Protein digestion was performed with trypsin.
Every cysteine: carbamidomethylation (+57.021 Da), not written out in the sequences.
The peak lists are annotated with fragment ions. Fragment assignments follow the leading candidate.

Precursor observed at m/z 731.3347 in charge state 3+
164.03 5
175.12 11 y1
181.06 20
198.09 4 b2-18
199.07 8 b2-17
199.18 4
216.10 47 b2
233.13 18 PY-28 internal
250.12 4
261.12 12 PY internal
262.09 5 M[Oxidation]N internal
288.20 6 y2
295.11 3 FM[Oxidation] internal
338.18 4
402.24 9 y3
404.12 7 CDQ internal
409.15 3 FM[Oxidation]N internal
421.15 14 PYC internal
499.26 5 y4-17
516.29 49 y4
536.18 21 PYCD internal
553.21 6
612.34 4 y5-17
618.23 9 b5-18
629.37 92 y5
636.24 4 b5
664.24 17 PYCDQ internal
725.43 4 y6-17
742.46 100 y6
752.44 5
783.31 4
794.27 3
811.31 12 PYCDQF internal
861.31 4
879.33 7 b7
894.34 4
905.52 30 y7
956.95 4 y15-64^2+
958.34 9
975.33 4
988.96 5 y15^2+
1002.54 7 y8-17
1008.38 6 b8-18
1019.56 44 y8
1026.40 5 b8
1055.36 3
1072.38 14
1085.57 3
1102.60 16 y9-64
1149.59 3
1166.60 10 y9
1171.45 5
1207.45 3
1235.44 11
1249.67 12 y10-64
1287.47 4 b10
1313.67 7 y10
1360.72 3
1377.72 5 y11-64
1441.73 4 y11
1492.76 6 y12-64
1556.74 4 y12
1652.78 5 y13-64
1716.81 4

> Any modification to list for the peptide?
Yes, it bears oxidation on M9.

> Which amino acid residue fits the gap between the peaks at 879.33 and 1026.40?
Gap of 147.07 observed, consistent with residue mass 147.07 for phenylalanine (F).

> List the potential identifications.
SQPYCDQFM[Oxidation]NYLLNNLR
How sure: 0.99

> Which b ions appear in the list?
b2, b5, b7, b8 and b10.

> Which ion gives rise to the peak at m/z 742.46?
The ion at m/z 742.46 is y6, corresponding to the last 6 residues (LLNNLR), charge 1+.

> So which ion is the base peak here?
Ion: y6. m/z: 742.46. Corresponds to the last 6 residues (LLNNLR), charge 1+.

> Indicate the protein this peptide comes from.
Importin-95 (SMACR_05454, A0A8S8ZI08), residues 681 to 697.